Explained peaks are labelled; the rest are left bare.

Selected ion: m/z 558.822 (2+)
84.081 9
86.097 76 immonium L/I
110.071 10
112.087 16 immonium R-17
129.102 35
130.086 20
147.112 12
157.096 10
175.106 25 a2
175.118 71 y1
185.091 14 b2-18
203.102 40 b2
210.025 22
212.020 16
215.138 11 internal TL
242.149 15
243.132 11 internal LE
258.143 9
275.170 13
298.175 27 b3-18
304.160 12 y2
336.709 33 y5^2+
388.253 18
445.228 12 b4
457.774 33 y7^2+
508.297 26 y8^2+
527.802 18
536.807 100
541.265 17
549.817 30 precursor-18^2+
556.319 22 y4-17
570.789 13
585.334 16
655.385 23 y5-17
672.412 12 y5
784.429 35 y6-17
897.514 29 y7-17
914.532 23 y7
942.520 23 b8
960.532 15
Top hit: TTLEVLRER - confident, 99%
Formula: C47H85N15O16
Calculated mass: 1115.6299 Da
Explained intensity: 62%
Species: Homo sapiens
Stretches of unproven order: L3-E4, V5-R7

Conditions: Organisms in this study: Homo sapiens and Mus musculus. The proteins were cleaved with trypsin. The spectra were recorded on Q Exactive.